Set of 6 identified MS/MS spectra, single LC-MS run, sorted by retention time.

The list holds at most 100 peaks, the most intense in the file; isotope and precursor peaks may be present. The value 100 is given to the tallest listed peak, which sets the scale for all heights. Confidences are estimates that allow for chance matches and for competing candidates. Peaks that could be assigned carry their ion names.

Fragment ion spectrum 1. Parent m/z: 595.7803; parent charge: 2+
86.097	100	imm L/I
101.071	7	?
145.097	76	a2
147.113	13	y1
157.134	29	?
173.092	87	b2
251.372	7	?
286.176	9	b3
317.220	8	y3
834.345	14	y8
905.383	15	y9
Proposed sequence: TALAGDDDDAVK
Confidence in the match: strong
Alternative assignments: nothing close
PTMs: none
Theoretical neutral mass: 1189.5463 Da
Cleavages seen: 5 of 11
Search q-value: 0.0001
Order not fixed by the main ion series: T1-A2, G5-D9, A10-V11

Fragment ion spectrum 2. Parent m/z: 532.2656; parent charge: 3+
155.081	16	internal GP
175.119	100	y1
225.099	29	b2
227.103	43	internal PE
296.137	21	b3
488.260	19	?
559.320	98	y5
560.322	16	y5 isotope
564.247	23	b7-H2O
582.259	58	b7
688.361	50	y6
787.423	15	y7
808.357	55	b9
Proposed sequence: SHAAGTGPEVEGEVVR
Confidence in the match: strong
Alternative assignments: nothing close
PTMs: none
Theoretical neutral mass: 1593.7747 Da
Cleavages seen: 7 of 15
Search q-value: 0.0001
Order not fixed by the main ion series: S1-H2, A4-G7, P8-E9, G12-V15

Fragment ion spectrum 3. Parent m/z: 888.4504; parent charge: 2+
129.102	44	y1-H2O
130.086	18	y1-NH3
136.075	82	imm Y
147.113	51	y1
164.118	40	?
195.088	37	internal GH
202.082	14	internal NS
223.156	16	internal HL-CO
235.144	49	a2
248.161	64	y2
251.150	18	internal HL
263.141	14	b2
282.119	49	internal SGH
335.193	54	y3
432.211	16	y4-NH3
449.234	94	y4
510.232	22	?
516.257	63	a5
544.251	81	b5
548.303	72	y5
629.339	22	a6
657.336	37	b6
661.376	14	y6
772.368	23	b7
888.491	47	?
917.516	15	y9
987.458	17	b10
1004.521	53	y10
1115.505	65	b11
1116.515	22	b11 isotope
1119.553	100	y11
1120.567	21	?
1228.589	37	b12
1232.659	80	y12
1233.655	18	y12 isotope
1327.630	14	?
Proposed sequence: VYSGHLDSGAQIVNSTK
Confidence in the match: very strong
Alternative assignments: nothing close
PTMs: none
Theoretical neutral mass: 1774.8850 Da
Cleavages seen: 12 of 16
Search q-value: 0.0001
Order not fixed by the main ion series: V1-Y2, S3-H5, G9-A10

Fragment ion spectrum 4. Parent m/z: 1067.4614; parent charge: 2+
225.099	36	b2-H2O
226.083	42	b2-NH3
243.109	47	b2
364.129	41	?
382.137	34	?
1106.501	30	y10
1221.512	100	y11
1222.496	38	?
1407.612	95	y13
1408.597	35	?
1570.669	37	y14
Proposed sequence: QNSSFYSVDSEEGAWNTGR
Confidence in the match: strong
Alternative assignments: nothing close
PTMs: none
Theoretical neutral mass: 2132.9035 Da
Cleavages seen: 5 of 18
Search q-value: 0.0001
Order not fixed by the main ion series: Q1-N2, S3-F5, S7-V8, S10-R19

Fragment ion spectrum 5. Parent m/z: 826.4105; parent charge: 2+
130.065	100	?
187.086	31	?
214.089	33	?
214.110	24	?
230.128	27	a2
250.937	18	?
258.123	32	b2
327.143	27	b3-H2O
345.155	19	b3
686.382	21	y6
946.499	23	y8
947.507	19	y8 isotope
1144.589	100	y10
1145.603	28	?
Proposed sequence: AWSYPTPYPTAIER
Confidence in the match: strong
Alternative assignments: nothing close
PTMs: none
Theoretical neutral mass: 1650.8042 Da
Cleavages seen: 5 of 13
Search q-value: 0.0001
Order not fixed by the main ion series: A1-W2, P5-T6, P7-Y8, P9-R14

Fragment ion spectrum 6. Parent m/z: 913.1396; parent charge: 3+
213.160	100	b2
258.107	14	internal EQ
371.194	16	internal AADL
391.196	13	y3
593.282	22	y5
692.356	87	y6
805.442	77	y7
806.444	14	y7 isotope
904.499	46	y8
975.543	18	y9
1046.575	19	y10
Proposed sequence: LVAADLISQAEHDEQAAAVLVTTSER
Confidence in the match: strong
Alternative assignments: nothing close
PTMs: none
Theoretical neutral mass: 2736.3930 Da
Cleavages seen: 8 of 25
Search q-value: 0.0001
Order not fixed by the main ion series: L1-V2, A3-A16, S24-R26

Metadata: Material from Microbacterium sp. LEw-1055 was analysed. The proteins had been digested by trypsin. The instrument in this experiment was Q Exactive HF.